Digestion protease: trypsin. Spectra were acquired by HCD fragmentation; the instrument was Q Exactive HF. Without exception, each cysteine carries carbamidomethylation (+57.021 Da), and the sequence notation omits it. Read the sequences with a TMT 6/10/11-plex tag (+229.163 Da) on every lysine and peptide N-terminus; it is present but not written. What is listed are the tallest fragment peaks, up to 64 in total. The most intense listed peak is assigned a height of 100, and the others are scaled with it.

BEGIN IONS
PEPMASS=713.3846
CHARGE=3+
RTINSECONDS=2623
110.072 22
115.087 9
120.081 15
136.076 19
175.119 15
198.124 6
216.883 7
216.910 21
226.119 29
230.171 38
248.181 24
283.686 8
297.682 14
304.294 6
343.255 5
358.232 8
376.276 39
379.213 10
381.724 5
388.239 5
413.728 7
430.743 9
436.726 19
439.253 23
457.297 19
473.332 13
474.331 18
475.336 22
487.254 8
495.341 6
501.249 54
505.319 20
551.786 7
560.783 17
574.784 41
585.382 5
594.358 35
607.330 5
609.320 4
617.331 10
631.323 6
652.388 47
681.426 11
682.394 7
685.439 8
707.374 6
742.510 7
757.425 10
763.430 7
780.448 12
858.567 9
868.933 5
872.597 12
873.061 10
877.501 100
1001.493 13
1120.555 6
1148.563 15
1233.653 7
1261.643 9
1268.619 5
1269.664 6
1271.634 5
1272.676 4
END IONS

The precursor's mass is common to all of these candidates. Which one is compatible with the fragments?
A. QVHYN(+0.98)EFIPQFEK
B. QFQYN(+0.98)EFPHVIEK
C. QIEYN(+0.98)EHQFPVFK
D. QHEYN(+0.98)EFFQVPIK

Option A: QVHYN(+0.98)EFIPQFEK. Ion matches (b and y): 19 for A, 3 for B, 3 for C and 2 for D.

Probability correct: 0.99
Matched peaks: y5 877.50; b6(2+) 501.25; y3 652.39; b7(2+) 574.78; y1 376.28; whole tag 230.17; b3 594.36; int(PQ) 226.12; y5(2+) 439.25; Imm-H 110.07; y2 505.32; b2 457.30; b5(2+) 436.73; Imm-Y 136.08; b7 1148.56; Imm-F 120.08; b3(2+) 297.68; b6 1001.49; y4 780.45; b4 757.43; b4(2+) 379.21; y5-NH3(2+) 430.74; b8 1261.64; b1 358.23; int(EFIP) 487.25; a8 1233.65; p-H2O(3+) 707.37; int(PQ-CO) 198.12; b8(2+) 631.32; y4-H2O(2+) 381.72